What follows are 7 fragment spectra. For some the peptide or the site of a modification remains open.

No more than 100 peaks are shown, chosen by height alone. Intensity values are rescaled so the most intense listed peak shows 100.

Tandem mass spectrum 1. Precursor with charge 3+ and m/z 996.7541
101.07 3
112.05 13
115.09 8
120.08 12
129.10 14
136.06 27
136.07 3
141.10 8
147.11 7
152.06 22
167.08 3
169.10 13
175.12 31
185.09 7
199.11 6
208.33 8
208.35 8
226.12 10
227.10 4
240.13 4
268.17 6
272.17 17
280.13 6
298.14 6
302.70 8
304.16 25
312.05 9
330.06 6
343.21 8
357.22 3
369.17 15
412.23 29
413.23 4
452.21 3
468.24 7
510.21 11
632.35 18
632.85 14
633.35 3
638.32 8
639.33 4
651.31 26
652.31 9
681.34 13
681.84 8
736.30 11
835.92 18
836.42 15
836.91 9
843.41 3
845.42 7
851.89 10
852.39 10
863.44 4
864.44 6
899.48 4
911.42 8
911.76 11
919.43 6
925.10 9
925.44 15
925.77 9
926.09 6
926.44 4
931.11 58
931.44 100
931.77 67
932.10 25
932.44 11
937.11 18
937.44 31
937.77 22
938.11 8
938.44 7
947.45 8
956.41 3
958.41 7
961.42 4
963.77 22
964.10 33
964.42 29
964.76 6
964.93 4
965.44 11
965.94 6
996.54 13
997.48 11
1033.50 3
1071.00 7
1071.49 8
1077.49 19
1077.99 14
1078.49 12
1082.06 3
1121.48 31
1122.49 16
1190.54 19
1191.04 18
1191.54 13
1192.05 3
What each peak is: y1 +R = 175.12, y2 +E = 304.16, y5 +AFE = 651.31, y9 = 1121.48, b3 +SVR = 343.21, b4 +S[Phospho] = 510.21, b6 +PE = 736.30, b8 +PQ = 961.42, y14-H3PO4 2+ = 851.89, y18-H3PO4 2+ = 1077.49, y20-H3PO4 2+ = 1190.54, b2-H2O = 169.10, b4-H3PO4 = 412.23, b6-H3PO4 = 638.32, b8-H3PO4 = 863.44, p-H3PO4 3+ = 963.77, internal-PEPQ = 452.21, internal-QPEL = 468.24, Imm-Q = 101.07, Imm-F = 120.08, b4-H3PO4 isotope = 413.23, b6-H3PO4 isotope = 639.33, y5 isotope = 652.31, y14-H3PO4 2+ isotope = 852.39, b8-H3PO4 isotope = 864.44, p-H3PO4 3+ isotope = 964.10, p-H3PO4 3+ 2nd isotope = 964.42, p-H3PO4 3+ 3rd isotope = 964.76, y18-H3PO4 2+ isotope = 1077.99, y18-H3PO4 2+ 2nd isotope = 1078.49, y9 isotope = 1122.49, y20-H3PO4 2+ isotope = 1191.04, y20-H3PO4 2+ 2nd isotope = 1191.54, y20-H3PO4 2+ 3rd isotope = 1192.05
Suggested sequence: SVRS[Phospho]PEPQPELS[Phospho]QRDPEEDAFEER with an M+1 precursor [high, 99%]
Share of listed intensity explained: 36%; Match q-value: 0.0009

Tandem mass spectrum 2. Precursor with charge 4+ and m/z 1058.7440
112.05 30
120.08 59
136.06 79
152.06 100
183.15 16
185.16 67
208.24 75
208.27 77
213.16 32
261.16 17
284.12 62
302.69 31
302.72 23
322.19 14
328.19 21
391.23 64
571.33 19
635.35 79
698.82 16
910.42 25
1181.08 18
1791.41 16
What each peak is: y3 +PFK = 391.23, y5 +PF = 635.35, y21 2+ = 1181.08, b2 +IV = 213.16, b3 +D = 328.19, a2 = 185.16, internal-PAD = 284.12, Imm-F = 120.08
Suggested sequence: IVDSVAPGDSASHAGIES[Phospho]PSHS[Phospho]QLGGIQEVNPADIPFPFK with an M+1 precursor [very low, 10%]; IVDSVAPGDSASHAGIES[Phospho]PS[Phospho]HSQLGGIQEVNPADIPFPFK with an M+1 precursor [very low, 10%]; IVDSVAPGDS[Phospho]ASHAGIES[Phospho]PSHSQLGGIQEVNPADIPFPFK with an M+1 precursor [very low, 10%]; IVDSVAPGDSAS[Phospho]HAGIES[Phospho]PSHSQLGGIQEVNPADIPFPFK with an M+1 precursor [very low, 10%]
Positional isomers that this scan does not fully resolve.

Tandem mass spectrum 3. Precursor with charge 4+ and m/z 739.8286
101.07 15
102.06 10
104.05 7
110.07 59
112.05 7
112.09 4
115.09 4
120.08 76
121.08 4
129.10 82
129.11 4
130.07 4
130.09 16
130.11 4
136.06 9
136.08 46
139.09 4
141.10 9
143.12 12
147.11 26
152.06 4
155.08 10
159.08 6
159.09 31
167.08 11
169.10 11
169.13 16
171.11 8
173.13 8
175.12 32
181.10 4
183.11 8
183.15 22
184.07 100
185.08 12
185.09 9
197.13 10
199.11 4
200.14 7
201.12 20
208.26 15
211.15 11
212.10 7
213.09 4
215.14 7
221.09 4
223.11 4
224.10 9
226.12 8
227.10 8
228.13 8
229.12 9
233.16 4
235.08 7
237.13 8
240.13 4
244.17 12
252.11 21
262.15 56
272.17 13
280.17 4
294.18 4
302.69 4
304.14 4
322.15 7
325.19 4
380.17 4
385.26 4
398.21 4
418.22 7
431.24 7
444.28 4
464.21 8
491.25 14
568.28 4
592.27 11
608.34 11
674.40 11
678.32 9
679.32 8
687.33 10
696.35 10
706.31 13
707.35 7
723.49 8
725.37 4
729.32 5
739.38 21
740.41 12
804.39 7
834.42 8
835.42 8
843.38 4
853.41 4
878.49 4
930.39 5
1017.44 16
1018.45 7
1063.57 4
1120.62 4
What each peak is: y1 +R = 175.12, y2 +S = 262.15, y4 +SD = 464.21, y5 +Q = 592.27, y6 +H = 729.32, y7 +N = 843.38, y8 +S = 930.39, y9 +S = 1017.44, y15 2+ = 853.41, b2 +PS = 185.09, b3 +H = 322.15, b6 +INF = 696.35, b2-H2O = 167.08, b3-H2O = 304.14, b13-H3PO4 2+ = 687.33, internal-NHQ = 380.17, Imm-Q = 101.07, Imm-H = 110.07, Imm-R-NH3 = 112.09, Imm-F = 120.08, Imm-R = 129.11, Imm-Y = 136.08, Imm-F isotope = 121.08
Suggested sequence: PSHINFFS[Phospho]PGSYGLQNLSSNHQSDSR [medium, 80%]

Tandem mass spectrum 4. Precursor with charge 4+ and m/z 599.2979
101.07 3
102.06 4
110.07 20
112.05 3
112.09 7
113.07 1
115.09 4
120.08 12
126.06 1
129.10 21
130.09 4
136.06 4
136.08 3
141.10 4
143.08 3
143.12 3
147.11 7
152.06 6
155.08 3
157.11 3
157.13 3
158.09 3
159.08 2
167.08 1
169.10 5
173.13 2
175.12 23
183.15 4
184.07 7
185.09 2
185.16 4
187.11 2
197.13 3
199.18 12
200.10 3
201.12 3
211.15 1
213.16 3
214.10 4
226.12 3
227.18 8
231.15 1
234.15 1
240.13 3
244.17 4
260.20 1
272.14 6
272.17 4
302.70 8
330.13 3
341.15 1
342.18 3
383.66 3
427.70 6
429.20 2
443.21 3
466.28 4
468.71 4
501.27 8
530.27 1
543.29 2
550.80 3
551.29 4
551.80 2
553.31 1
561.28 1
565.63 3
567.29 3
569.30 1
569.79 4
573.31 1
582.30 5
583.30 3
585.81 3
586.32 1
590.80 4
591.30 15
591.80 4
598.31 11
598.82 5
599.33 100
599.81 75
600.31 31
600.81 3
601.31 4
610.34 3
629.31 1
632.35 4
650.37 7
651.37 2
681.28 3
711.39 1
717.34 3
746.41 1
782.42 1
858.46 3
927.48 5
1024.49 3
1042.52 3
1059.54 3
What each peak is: y1 +R = 175.12, y2 +P = 272.17, y5 +PPS = 553.31, y6 +P = 650.37, b5 = 530.27, b6 +A = 601.31, y1-H2O = 157.11, y1-NH3 = 158.09, y3-NH3 = 342.18, y6-H2O = 632.35, b10-H3PO4 = 927.48, a6 = 573.31, Imm-Q = 101.07, Imm-R-NH3 = 112.09, Imm-F = 120.08, y6 isotope = 651.37
Suggested sequence: RQSSAAVS[Phospho]ASTGDLGFKPPPSPR with an M+1 precursor [very low, 30%]; RQSSAAVSAS[Phospho]TGDLGFKPPPSPR with an M+1 precursor [very low, 15%]; RQSSAAVSAST[Phospho]GDLGFKPPPSPR with an M+1 precursor [very low, 5%]
Positional isomers that this scan does not fully resolve.

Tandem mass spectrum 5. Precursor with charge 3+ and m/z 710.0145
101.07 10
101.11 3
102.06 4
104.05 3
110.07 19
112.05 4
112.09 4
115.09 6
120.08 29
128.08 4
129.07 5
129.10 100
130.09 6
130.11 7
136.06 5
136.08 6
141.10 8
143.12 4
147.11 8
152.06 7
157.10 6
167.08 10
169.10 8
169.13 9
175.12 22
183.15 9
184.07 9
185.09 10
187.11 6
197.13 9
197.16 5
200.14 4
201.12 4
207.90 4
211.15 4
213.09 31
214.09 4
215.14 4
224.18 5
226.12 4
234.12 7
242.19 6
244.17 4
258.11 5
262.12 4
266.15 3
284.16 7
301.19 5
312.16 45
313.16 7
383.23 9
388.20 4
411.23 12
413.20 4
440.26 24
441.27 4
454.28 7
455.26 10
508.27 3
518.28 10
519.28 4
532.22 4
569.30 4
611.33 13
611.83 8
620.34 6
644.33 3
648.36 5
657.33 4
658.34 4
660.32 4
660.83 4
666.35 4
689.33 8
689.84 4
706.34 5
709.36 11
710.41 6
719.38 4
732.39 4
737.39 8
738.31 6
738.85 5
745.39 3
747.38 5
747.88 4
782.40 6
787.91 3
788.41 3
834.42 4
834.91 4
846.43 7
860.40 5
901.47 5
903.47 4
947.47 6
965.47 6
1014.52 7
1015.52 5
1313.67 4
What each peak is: y1 +R = 175.12, y4 +PM[Oxidation]V = 518.28, y9 2+ = 532.22, y13 2+ = 738.31, b2 +KL = 242.19, y4-CH4SO = 454.28, y6-H3PO4 = 644.33, y9-H3PO4 = 965.47, y13-H3PO4 2+ = 689.33, y14-H3PO4 2+ = 738.85, b2-H2O = 224.18, a1 = 101.11, Imm-E = 102.06, Imm-M = 104.05, Imm-H = 110.07, Imm-R-NH3 = 112.09, y4 isotope = 519.28, y13-H3PO4 2+ isotope = 689.84
Suggested sequence: KLPDVVPVSEPSHGS[Phospho]PM[Oxidation]VR with an M+1 precursor [low, 55%]; KLPDVVPVSEPS[Phospho]HGSPM[Oxidation]VR with an M+1 precursor [very low, 20%]
Positional isomers that this scan does not fully resolve.

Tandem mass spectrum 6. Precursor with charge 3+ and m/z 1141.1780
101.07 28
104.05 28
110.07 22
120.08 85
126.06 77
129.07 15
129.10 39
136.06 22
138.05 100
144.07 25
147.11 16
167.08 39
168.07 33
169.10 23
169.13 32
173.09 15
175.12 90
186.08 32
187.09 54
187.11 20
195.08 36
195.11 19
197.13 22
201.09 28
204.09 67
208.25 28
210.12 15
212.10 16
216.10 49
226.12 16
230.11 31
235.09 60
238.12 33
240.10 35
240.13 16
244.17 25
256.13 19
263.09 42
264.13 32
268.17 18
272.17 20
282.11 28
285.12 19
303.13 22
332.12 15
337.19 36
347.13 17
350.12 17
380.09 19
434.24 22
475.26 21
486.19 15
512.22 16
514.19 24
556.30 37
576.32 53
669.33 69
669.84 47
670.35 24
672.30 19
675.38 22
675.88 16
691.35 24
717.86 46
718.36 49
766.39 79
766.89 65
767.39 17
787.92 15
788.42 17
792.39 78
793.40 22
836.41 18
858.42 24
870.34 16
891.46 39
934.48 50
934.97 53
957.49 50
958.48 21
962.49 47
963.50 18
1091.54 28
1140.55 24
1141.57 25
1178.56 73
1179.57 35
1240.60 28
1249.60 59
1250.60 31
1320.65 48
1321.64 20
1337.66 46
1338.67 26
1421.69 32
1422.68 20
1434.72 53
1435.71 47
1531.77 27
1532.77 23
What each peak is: y1 +R = 175.12, y4 +PFH = 556.30, y7 +STN = 858.42, y8 +V = 957.49, y11 +PAD = 1240.60, y12 +P = 1337.66, y12 2+ = 669.33, y13 +P = 1434.72, y13 2+ = 717.86, y14 +P = 1531.77, y14 2+ = 766.39, y26 2+ = 1320.65, b2 +MM = 263.09, b3 +S = 350.12, y16-H3PO4 2+ = 836.41, y18-H3PO4 2+ = 934.48, a2 = 235.09, internal-AAP = 240.13, internal-APV = 268.17, internal-SQS-H2O = 285.12, internal-SQS = 303.13, Imm-Q = 101.07, Imm-M = 104.05, Imm-H = 110.07, Imm-F = 120.08, y12 2+ isotope = 669.84, y13 2+ isotope = 718.36, y14 2+ isotope = 766.89, y14 2+ 2nd isotope = 767.39, y12 isotope = 1338.67, y13 isotope = 1435.71, y14 isotope = 1532.77
Suggested sequence: MMSQSSEASTSSVAAPVAS[Phospho]PPPPADVSTNPFHR with an M+1 precursor [fairly high, 90%]
Share of listed intensity explained: 38%

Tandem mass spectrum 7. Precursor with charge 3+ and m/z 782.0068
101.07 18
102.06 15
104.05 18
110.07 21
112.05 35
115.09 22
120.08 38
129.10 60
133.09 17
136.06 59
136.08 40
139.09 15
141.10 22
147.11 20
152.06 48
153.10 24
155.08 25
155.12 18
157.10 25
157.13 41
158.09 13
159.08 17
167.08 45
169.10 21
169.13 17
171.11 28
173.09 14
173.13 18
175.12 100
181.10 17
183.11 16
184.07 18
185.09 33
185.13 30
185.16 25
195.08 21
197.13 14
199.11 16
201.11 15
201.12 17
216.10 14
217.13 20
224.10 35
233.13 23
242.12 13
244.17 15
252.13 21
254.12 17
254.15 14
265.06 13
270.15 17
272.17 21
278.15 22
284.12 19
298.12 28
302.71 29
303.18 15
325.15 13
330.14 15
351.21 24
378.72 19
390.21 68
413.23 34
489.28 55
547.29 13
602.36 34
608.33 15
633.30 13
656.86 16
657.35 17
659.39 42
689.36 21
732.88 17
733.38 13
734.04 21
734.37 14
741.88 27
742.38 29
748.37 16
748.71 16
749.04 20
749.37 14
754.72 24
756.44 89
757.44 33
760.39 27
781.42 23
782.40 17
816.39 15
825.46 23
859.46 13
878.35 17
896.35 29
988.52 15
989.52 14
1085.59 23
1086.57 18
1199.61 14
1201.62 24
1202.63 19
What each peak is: y1 +R = 175.12, y2 +Q = 303.18, y3 +S = 390.21, y4 +V = 489.28, y5 +L = 602.36, y6 +G = 659.39, y7 +P = 756.44, y7 2+ = 378.72, b2 +AI = 185.13, y1-NH3 = 158.09, y8-H3PO4 = 825.46, y8-H3PO4 2+ = 413.23, y9-H3PO4 = 988.52, y12-H3PO4 = 1199.61, b3-H3PO4 = 254.15, b4-H3PO4 = 351.21, a2 = 157.13, Imm-Q = 101.07, Imm-M = 104.05, Imm-Y = 136.08, y7 isotope = 757.44, y9-H3PO4 isotope = 989.52
Suggested sequence: AIS[Phospho]PMPSPANGGPYS[Phospho]PGLVSQR with an M+1 precursor [low, 45%]; AISPMPS[Phospho]PANGGPYS[Phospho]PGLVSQR with an M+1 precursor [low, 45%]
Positional isomers that this scan does not fully resolve.

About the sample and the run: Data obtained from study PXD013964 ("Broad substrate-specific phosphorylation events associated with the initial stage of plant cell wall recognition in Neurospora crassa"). The sample is from Neurospora crassa. Digestion enzyme: trypsin. Measurements were performed with Q Exactive as the instrument.